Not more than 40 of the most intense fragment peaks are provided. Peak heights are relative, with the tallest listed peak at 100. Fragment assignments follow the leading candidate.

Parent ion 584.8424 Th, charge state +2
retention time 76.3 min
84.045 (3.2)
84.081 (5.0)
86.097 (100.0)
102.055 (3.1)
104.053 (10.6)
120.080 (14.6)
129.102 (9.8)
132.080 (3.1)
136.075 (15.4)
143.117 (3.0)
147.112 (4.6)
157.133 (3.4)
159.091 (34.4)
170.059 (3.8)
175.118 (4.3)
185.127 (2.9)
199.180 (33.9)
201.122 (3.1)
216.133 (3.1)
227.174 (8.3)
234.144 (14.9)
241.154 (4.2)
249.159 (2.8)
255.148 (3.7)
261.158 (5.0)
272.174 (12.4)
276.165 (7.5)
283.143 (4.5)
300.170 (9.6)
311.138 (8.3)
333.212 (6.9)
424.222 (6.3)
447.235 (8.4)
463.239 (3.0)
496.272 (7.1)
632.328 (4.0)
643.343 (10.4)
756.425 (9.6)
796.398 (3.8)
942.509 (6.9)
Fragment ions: 147.112: y1 +K, 234.144: y2 +S, 333.212: y3 +V, 496.272: y4 +Y, 643.343: y5 +F, 756.425: y6 +L, 942.509: y7 +W, 227.174: b2 +LL, 129.102: y1-H2O, 216.133: y2-H2O, 463.239: y7-NH3++, 199.180: a2, 261.158: internal LF, 272.174: internal LW-CO, 283.143: internal FY-CO, 300.170: internal LW, 311.138: internal FY, 424.222: internal LFY, 447.235: internal WLF, 84.081: immonium K-NH3, 86.097: immonium L/I, 120.080: immonium F, 136.075: immonium Y, 159.091: immonium W
Match: LLWLFYVSK
Confidence in the match: 0.99
Modified residues: none
Calculated mass: 1167.6692 Da
Precursor mass error: +0.9 ppm
Intensity explained: 84%
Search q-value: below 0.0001
Order taken from the database: none

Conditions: Sample from Phaeodactylum tricornutum. The sample: material: cells. The protease here was trypsin. Analysis was carried out on Q Exactive Plus.